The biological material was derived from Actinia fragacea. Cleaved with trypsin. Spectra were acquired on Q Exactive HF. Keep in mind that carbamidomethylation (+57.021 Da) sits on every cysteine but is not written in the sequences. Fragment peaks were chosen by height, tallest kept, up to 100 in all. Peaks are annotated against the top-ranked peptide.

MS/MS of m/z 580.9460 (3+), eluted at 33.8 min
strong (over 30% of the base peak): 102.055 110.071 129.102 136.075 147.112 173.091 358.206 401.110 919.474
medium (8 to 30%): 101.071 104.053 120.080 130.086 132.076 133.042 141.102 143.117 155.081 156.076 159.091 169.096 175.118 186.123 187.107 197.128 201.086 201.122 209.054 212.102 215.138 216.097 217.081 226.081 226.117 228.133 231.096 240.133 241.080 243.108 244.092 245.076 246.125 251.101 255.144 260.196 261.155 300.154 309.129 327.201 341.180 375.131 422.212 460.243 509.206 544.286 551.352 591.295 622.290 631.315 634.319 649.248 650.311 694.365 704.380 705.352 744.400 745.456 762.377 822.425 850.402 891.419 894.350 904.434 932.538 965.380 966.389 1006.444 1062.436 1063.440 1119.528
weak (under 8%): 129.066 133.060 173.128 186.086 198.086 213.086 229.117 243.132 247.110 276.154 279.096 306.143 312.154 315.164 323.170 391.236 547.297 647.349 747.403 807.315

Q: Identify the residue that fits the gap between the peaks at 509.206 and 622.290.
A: Between the peaks lies a gap of 113.084, matching leucine or isoleucine (L/I), for which the residue mass is 113.084.

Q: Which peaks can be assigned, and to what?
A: 102.06 is immonium E, 104.05 is immonium M, 110.07 is immonium H, 129.10 is y1-H2O, 130.09 is y1-NH3, 147.11 is y1, 173.09 is a2, 201.09 is b2, 243.11 is int GAN, 260.20 is y2, 309.13 is int NGH, 375.13 is int NEM, 391.24 is y3, 422.21 is int NGHL, 509.21 is b5, 622.29 is b6, 634.32 is y5, 705.35 is y6, 762.38 is y7, 850.40 is b8, 891.42 is y8, 1006.44 is y9, 1119.53 is y10

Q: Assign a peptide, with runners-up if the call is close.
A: AENGHLIDEGANEMIK
How sure: 99%

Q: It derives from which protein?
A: dihydropyrimidinase (LOC116307765, A0A6P8JAU8, Actinia tenebrosa), residues 193 to 208.

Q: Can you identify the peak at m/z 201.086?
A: The ion b2 gives the peak at m/z 201.086; it corresponds to the first 2 residues (AE), charge 1+.